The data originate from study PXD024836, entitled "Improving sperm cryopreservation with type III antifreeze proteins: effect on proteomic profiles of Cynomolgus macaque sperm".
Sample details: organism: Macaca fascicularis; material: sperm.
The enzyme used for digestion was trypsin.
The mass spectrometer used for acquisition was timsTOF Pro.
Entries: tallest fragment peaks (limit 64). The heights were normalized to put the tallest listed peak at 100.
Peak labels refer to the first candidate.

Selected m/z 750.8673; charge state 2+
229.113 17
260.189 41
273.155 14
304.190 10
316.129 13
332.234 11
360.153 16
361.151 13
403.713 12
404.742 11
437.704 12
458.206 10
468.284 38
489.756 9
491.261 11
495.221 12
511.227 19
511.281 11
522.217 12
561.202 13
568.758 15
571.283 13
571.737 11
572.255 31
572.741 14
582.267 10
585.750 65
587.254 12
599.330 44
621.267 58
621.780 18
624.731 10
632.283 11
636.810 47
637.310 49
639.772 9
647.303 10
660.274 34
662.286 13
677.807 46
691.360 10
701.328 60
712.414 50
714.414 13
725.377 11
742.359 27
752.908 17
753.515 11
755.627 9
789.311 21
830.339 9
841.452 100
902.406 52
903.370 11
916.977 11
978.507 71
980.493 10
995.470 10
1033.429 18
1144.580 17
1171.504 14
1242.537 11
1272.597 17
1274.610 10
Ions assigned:
ion	m/z
y2	260.189
y4	468.284
y5	599.330
y6	712.414
y7	841.452
y8	978.507
y8(2+)	489.756
y9(2+)	571.283
y10	1272.597
y10(2+)	636.810
y11(2+)	701.328
b2	229.113
b3	360.153
b5	660.274
b6	789.311
b7	902.406
b8	1033.429
b9(2+)	585.750
b10(2+)	621.267
b11(2+)	677.807
precursor-17(2+)	742.359
int. HEIM	511.227
int. EMYH	561.202
y10(2+) M+1	637.310
Top hit: VEMYHEIMHALK - confident
Monoisotopic mass: 1499.7265 Da
Error: -4.3 ppm
Cleavages seen: 11 of 11
Measured neutral mass: 1499.720 Da
Peptide ends: one end was not made by the enzyme
Residues the ladder does not order: none